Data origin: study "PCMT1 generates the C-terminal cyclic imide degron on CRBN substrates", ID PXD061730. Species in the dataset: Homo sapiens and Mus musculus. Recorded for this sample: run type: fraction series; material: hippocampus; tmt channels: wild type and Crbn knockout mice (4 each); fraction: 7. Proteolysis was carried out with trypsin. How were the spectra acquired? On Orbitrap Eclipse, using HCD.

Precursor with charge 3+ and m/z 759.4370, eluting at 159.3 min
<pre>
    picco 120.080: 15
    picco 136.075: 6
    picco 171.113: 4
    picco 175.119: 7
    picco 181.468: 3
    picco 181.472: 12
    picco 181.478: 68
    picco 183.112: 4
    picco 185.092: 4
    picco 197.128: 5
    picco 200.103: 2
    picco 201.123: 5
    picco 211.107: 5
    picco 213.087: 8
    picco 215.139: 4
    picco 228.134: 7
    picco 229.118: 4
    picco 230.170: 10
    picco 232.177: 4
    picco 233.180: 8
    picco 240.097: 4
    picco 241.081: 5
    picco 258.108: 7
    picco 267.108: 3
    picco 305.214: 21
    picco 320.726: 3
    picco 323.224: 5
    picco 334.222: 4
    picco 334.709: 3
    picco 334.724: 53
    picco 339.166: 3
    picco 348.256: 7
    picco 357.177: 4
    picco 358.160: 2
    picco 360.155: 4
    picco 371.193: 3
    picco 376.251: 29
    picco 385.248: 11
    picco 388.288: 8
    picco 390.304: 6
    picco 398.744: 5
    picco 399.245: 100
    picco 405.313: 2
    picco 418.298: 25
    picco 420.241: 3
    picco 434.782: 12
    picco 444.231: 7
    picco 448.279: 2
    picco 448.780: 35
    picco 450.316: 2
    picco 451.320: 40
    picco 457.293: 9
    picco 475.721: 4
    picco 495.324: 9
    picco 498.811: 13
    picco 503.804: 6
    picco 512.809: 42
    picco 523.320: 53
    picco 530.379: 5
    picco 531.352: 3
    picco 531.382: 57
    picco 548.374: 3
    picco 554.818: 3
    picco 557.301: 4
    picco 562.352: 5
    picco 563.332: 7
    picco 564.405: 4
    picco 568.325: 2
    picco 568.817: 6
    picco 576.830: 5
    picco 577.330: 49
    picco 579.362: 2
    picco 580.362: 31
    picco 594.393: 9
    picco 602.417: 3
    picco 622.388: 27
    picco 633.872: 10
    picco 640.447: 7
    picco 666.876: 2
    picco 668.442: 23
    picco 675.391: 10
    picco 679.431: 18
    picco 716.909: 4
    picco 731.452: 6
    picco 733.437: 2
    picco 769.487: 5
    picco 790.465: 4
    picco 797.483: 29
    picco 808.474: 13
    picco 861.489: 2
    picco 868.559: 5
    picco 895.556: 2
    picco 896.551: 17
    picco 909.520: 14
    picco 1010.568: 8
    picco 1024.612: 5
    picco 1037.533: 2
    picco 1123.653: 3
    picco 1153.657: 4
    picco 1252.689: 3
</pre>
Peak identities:
451.320 → y(1)
580.362 → y(2)
679.431 → y(3)
808.474 → y(4)
909.520 → y(5)
1010.568 → y(6)
1123.653 → y(7)
1252.689 → y(8)
418.298 → b(1)
531.382 → b(2)
668.442 → b(3)
334.724 → b(3) 2+
797.483 → b(4)
399.245 → b(4) 2+
896.551 → b(5)
448.780 → b(5) 2+
1024.612 → b(6)
512.809 → b(6) 2+
1153.657 → b(7)
577.330 → b(7) 2+
633.872 → b(8) 2+
562.352 → y(2)-H2O
563.332 → y(2)-NH3
790.465 → y(4)-H2O
503.804 → b(6)-H2O 2+
568.325 → b(7)-H2O 2+
568.817 → b(7)-NH3 2+
675.391 → b(9)-H2O 2+
390.304 → a(1)
640.447 → a(3)
769.487 → a(4)
868.559 → a(5)
197.128 → internal LT-H2O
201.123 → internal EV-CO
211.107 → internal EV-H2O
215.139 → internal LT
228.134 → internal VQ
229.118 → internal EV
240.097 → internal QE-H2O
258.108 → internal QE
267.108 → internal HE
339.166 → internal EVQ-H2O
357.177 → internal EVQ
358.160 → internal EVE
371.193 → internal QEL
305.214 → intact tag
Plausible peptides: {"[+304.2071]-LLHEVQELTTEVEK[+304.2071]": "almost certain"}
Theoretical neutral mass: 2275.2921 Da | Explained intensity: 62% | Bonds covered: 13 of 13 | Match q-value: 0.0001 | Order taken from the database: none